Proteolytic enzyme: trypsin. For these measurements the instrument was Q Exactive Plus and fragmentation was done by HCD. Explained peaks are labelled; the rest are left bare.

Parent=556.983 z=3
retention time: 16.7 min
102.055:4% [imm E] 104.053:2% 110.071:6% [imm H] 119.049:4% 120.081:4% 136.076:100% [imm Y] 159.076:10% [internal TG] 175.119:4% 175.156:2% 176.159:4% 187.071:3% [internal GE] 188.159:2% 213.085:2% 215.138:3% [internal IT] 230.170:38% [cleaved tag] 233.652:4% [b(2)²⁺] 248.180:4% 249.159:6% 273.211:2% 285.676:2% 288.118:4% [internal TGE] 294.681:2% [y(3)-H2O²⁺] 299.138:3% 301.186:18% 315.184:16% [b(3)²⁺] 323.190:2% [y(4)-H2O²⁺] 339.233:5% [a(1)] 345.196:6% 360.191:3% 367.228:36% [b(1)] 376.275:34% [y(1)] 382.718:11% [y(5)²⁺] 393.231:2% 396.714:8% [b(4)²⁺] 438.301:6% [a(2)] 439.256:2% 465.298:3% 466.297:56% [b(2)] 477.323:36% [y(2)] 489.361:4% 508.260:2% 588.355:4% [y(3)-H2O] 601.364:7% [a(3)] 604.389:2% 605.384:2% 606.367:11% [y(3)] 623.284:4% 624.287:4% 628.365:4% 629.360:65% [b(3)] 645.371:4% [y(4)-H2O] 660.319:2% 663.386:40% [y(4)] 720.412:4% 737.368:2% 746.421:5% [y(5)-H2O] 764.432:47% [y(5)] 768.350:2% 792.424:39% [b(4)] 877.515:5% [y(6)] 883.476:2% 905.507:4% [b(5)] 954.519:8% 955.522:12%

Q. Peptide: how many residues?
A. A total of 10 residues.

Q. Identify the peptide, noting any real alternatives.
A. [+229.1629]-HVYYITGETK[+229.1629]
Estimated confidence: 0.99

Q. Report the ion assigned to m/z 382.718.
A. The peak at m/z 382.718 belongs to y(5)²⁺, i.e. the last 5 residues (TGETK), charge 2+.

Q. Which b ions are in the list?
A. b1, b2, b3, b4 and b5.

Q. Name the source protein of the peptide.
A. Heat shock protein HSP 90-alpha (HSP90AA1, P11501), residues 486 to 495.

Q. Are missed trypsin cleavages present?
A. There are none.